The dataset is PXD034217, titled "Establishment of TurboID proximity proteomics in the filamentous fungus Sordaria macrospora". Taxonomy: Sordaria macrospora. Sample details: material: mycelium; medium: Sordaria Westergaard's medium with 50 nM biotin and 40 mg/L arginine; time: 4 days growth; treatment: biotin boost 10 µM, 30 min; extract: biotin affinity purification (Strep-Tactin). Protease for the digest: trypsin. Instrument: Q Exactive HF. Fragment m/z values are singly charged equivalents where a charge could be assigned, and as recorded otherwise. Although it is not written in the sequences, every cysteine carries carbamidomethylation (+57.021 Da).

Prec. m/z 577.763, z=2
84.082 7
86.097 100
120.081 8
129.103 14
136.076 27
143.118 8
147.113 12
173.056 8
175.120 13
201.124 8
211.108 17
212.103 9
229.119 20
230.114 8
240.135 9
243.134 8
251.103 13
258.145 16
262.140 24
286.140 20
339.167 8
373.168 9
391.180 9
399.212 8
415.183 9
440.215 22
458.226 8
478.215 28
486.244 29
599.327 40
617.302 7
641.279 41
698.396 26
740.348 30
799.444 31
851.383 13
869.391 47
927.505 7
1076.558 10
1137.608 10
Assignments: 84.082 immonium K-NH3, 86.097 immonium L/I, 129.103 y1-H2O+, 136.076 immonium Y, 147.113 y1+, 173.056 b2+, 201.124 internal EV-CO, 211.108 internal EV-H2O, 229.119 internal EV, 243.134 internal IE, 251.103 internal YS, 258.145 a3+, 262.140 y2+, 286.140 b3+, 391.180 y3+, 415.183 b4+, 478.215 y4+, 641.279 y5+, 740.348 y6+, 851.383 y7-H2O+, 869.391 y7+
What it could be:
1. DGIEVYSEDK, 99%
Modifications: none | Calculated mass: 1153.5139 Da | Backbone bonds with an ion: 8 of 9 | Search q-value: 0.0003 | From protein: D-isomer specific 2-hydroxyacid dehydrogenase NAD-binding domain-containing protein (SMACR_09303, A0A8S8ZUD4) | Observed mass: 1153.511 Da | Residues the ladder does not order: D1-G2